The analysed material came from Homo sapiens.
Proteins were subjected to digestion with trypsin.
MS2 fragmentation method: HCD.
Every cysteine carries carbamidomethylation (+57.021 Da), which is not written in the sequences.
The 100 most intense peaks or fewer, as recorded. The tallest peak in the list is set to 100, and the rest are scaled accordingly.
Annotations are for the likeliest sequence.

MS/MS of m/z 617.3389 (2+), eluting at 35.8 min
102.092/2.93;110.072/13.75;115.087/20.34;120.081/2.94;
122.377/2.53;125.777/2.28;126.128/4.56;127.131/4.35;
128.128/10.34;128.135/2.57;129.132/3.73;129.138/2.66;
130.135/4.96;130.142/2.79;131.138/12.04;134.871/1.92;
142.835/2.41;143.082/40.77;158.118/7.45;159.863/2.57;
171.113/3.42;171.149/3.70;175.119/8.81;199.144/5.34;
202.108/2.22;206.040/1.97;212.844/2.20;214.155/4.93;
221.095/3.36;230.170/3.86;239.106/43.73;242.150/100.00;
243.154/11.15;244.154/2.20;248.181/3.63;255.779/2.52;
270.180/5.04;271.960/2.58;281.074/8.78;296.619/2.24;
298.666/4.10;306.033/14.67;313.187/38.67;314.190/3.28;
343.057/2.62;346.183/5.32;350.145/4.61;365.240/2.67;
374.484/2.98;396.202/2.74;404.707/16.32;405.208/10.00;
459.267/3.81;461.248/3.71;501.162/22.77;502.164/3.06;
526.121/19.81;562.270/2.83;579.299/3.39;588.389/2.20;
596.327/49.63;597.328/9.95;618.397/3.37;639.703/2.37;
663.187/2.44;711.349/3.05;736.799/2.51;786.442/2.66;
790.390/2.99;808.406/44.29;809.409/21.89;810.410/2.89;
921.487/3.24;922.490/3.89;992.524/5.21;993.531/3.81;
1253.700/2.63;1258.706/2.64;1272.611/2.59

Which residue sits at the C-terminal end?
R (arginine).

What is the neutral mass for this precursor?
The expression (m/z − 1.00728) × 2 evaluates to 1232.663 Da.

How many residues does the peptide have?
The peptide is 11 residues long.

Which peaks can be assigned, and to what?
175.119 y_1+; 346.183 y_3+; 459.267 y_4+; 596.327 y_5+; 298.666 y_5++; 711.349 y_6+; 808.406 y_7+; 404.707 y_7++; 921.487 y_8+; 461.248 y_8++; 992.524 y_9+; 143.082 b_1+; 242.150 b_2+; 313.187 b_3+; 579.299 y_5-NH3+; 790.390 y_7-H2O+; 115.087 a_1+; 214.155 a_2+; 171.113 VA internal; 350.145 PDH internal; 110.072 Imm-H; 243.154 b_2+ isotope; 314.190 b_3+ isotope; 405.208 y_7++ isotope; 597.328 y_5+ isotope; 809.409 y_7+ isotope; 810.410 y_7+ 2nd isotope; 993.531 y_9+ isotope

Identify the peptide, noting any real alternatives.
[Carbamyl]-VVALPDHLGNR
Match confidence: very high

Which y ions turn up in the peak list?
y1, y3, y4, y5, y6, y7, y8 and y9.

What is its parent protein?
Telomere length regulation protein TEL2 homolog (TELO2, Q9Y4R8), residues 160 to 170.